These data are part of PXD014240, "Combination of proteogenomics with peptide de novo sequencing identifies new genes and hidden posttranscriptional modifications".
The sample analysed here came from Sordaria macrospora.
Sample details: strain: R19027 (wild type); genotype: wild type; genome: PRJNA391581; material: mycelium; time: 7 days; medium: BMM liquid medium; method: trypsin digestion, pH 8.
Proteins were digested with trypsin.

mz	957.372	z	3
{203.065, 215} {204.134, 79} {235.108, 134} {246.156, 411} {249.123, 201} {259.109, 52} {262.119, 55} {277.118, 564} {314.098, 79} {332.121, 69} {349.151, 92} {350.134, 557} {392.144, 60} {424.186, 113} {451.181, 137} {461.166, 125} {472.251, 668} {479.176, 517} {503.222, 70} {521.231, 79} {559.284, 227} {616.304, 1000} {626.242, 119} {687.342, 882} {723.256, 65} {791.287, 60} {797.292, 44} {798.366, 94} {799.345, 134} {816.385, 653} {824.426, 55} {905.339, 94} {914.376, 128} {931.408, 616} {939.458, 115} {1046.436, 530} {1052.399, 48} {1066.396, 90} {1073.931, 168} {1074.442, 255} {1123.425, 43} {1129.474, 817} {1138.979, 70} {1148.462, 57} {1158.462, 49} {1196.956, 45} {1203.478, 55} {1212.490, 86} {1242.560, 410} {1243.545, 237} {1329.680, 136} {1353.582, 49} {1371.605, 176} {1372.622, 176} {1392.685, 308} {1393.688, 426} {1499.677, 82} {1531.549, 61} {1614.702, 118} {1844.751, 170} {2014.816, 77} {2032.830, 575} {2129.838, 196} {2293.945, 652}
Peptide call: SDFEFNGMDDDKELT(ph)DDEAGSPEAR 99%
Mods: phosphorylation on T15 | Formula: C114H169N30O53PS | Monoisotopic mass: 2869.0910 Da | Intensity explained: 73% | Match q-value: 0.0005 | Protein: Mannosyl-oligosaccharide glucosidase (SMACR_02453, A0A8S8ZVH8) | Position in protein: 960-984 | Observed mass: 2869.094 Da
Assigned peaks: y2 (246.156) | y4 (472.251) | y5 (559.284) | y6 (616.304) | y7 (687.342) | y8 (816.385) | y9 (931.408) | y10 (1046.436) | y14^2 (799.345) | b2 (203.065) | b3 (350.134) | b4 (479.176) | b5 (626.242) | y8-H2O (798.366) | y11-H3PO4 (1129.474) | y12-H3PO4 (1242.560) | y13-H3PO4 (1371.605) | y19-H3PO4 (2032.830) | y21-H3PO4 (2293.945) | b3-H2O (332.121) | b4-H2O (461.166) | b6-NH3 (723.256) | a4 (451.181) | int(FE-CO) (249.123) | int(FE-H2O) (259.109) | int(FN) (262.119) | int(FE) (277.118) | int(DFE) (392.144) | int(FEF) (424.186)